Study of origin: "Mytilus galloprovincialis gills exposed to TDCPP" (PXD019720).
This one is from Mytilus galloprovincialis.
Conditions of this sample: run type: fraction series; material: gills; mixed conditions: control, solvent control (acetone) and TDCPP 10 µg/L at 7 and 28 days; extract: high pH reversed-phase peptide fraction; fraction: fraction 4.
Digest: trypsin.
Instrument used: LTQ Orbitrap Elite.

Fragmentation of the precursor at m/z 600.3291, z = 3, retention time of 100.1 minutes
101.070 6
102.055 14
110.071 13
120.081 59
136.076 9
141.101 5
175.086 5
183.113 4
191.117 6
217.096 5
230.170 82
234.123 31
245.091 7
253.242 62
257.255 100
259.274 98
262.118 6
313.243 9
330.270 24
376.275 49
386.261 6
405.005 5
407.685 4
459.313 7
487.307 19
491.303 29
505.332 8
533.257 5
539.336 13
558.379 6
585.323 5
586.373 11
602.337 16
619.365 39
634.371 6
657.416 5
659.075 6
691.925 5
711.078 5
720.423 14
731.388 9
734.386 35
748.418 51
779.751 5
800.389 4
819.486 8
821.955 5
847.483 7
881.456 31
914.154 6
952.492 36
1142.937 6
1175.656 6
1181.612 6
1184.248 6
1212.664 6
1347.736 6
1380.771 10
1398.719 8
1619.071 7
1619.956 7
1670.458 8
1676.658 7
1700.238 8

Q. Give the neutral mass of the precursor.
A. 1797.965 Da, where the mass equals 3 times (m/z − 1.00728).

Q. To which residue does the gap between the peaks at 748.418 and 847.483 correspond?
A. The spacing of 99.065 matches valine (V), whose residue mass is 99.068.

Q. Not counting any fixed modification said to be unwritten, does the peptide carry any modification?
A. Yes, this peptide carries a TMT 6/10/11-plex tag on K3 and a TMT 6/10/11-plex tag on K11.

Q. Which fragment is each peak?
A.
m/z 376.275: y1
m/z 491.303: y2
m/z 734.386: y4
m/z 881.456: y5
m/z 952.492: y6
m/z 262.118: b2
m/z 748.418: b4
m/z 847.483: b5
m/z 602.337: y3-NH3
m/z 245.091: b2-NH3
m/z 731.388: b4-NH3
m/z 234.123: a2
m/z 720.423: a4
m/z 819.486: a5
m/z 586.373: internal-K[TMT6plex]EV
m/z 634.371: internal-FK[TMT6plex]E
m/z 657.416: internal-K[TMT6plex]EVA
m/z 101.070: Q immonium
m/z 102.055: E immonium
m/z 120.081: F immonium
m/z 230.170: tag ion

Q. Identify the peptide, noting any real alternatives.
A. {"NFK[TMT6plex]EVAFDQDK[TMT6plex]": "very strong, 99%"}

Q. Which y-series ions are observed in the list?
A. y1, y2, y4, y5 and y6.

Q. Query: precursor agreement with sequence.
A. Compared with the calculated m/z (600.3295), the error amounts to -0.7 ppm.

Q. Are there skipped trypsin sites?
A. 1; cleavage was missed after K3.

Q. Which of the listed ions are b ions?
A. b2, b4 and b5.